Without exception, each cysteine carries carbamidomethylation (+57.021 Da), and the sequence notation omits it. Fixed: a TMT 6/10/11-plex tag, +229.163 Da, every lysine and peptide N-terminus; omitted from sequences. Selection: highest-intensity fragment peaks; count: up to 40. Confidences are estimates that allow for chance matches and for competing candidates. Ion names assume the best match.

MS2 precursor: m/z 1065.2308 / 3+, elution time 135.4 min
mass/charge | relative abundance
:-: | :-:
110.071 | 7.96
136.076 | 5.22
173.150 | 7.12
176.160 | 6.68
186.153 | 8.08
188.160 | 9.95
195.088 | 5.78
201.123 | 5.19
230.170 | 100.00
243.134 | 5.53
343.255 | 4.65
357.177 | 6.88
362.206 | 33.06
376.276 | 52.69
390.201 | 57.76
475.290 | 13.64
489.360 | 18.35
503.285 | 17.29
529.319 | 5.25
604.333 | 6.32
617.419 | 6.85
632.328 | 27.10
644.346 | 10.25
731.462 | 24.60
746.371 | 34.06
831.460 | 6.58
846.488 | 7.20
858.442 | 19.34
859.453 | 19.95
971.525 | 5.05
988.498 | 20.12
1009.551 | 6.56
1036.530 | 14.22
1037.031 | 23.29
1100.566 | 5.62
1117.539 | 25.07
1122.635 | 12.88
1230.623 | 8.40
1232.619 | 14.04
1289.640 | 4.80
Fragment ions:
ion	m/z
y1	376.276
y2	489.360
y3	617.419
y4	731.462
y5	846.488
y6	1009.551
y7	1122.635
b1	390.201
b2	503.285
b3	632.328
b4	746.371
b5	859.453
b6	988.498
b7	1117.539
b8	1230.623
b15²⁺	1036.530
a1	362.206
a2	475.290
a3	604.333
a5	831.460
internal-SL	201.123
internal-IE	243.134
internal-IEN	357.177
imm. Y	136.076
tag ion	230.170
b15²⁺ isotope	1037.031
Candidate peptides:
1. CIENLEELQSLRELDLYDNQIK (99%)
Chemical formula: C133[13C]8H231N33[15N]2O46S; Calculated monoisotopic mass: 3192.6742 Da; Precursor error: -1.1 ppm; Share of listed intensity explained: 83%; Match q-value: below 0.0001; Protein match: Protein phosphatase 1 regulatory subunit 7 (Ppp1r7, Q3UM45); Location: 113-134; Organism: Mus musculus; Neutral mass: 3192.671 Da
Probably co-isolated: LADDVDLEQVANETHGHVGADLAALCSEAALQAIRK (4+), giving b3 529.319, b4 644.346, b6 858.442, b7 971.525, b8 1100.566

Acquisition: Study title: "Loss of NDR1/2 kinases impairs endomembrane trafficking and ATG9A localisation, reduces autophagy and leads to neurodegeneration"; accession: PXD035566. Sample source (organism): Mus musculus. Digested with trypsin. The measurements used Orbitrap Eclipse as the mass spectrometer and HCD for fragmentation.